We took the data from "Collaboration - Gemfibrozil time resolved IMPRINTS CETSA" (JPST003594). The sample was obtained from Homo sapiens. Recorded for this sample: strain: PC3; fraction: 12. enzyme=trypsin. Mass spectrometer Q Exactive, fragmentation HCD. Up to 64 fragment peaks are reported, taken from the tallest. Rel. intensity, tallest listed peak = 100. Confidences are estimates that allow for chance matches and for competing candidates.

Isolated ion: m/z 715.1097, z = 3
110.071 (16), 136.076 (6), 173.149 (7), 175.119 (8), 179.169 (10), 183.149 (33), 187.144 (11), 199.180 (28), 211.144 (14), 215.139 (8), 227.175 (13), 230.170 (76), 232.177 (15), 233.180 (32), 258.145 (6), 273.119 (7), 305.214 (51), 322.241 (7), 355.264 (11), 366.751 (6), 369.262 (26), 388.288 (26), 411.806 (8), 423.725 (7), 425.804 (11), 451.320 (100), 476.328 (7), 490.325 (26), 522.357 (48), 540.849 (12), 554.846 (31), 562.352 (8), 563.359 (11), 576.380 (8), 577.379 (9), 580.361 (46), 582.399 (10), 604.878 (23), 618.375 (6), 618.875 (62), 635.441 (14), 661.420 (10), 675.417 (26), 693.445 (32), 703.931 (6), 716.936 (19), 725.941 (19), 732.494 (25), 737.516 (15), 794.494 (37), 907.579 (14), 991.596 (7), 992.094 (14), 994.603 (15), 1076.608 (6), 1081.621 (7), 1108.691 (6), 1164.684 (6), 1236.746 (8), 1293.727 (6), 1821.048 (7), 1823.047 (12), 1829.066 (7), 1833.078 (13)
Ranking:
1. [TMTpro]-K[TMTpro]IEEQLTLEK[TMTpro] - 99%
Modifications: a TMTpro tag on the N-terminus, a TMTpro tag on K1 and a TMTpro tag on K10 | Bond coverage: 9 of 9 | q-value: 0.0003 | From protein: Leukocyte elastase inhibitor (SERPINB1, P30740) | Residues: 245-254 | Order not shown by the fragments: none
Fragment matches:
451.320 → y_1 +K[TMTpro]
580.361 → y_2 +E
693.445 → y_3 +L
794.494 → y_4 +T
907.579 → y_5 +L
1164.684 → y_7 +EQ
1293.727 → y_8 +E
737.516 → b_1 +[TMTpro]-K[TMTpro]
369.262 → b_1(2+)
425.804 → b_2(2+) +I
490.325 → b_3(2+) +E
1108.691 → b_4 +E
554.846 → b_4(2+)
1236.746 → b_5 +Q
618.875 → b_5(2+)
675.417 → b_6(2+) +L
725.941 → b_7(2+) +T
562.352 → y_2-H2O
716.936 → b_7-H2O(2+)
187.144 → internal LT-CO
215.139 → internal LT
305.214 → cleaved tag